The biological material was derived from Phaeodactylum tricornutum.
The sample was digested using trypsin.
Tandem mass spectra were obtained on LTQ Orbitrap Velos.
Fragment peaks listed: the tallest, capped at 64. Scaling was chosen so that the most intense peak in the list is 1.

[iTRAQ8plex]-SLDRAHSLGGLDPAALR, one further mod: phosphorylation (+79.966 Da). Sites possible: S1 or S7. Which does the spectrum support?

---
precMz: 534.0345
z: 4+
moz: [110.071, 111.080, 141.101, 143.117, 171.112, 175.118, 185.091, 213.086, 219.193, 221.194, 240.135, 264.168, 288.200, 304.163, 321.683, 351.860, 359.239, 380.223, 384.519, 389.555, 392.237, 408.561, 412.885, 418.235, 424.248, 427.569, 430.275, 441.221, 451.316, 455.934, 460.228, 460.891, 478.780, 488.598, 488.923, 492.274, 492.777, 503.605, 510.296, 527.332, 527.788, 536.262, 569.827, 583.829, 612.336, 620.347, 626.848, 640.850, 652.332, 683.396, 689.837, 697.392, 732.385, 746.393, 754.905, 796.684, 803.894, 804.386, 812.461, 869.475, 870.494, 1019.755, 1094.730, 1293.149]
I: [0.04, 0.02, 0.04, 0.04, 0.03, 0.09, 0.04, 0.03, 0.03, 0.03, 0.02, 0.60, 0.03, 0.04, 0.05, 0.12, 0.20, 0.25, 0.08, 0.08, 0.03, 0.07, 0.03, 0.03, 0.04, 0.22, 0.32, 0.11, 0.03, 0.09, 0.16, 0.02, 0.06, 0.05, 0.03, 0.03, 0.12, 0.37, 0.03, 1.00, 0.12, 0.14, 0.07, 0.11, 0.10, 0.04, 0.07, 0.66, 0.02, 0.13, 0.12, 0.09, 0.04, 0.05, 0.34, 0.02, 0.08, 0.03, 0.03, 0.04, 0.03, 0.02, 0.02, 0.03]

Placement on S7 fits b5++ at 424.248, b6++ at 492.777 and b3 at 620.347; placement on S1 does not. The site turns out to be S7: [iTRAQ8plex]-SLDRAHS[Phospho]LGGLDPAALR.

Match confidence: confident, 99%
Interpreted peaks:
mz,ion
175.118,y1
288.200,y2
359.239,y3
430.275,y4
527.332,y5
264.168,y5++
321.683,y6++
812.461,y8
869.475,y9
392.237,b1
620.347,b3
424.248,b5++
492.777,b6++
384.519,b7+++
441.221,b9+++
689.837,b10++
460.228,b10+++
746.393,b11++
803.894,b12++
536.262,b12+++
510.296,y5-NH3
380.223,b4-NH3++
583.829,b8-H3PO4++
612.336,b9-H3PO4++
652.332,b9-H2O++
640.850,b10-H3PO4++
697.392,b11-H3PO4++
754.905,b12-H3PO4++
143.117,LG-CO internal
171.112,LG internal
185.091,DP-CO internal
213.086,DP internal
240.135,PAA internal
110.071,immonium H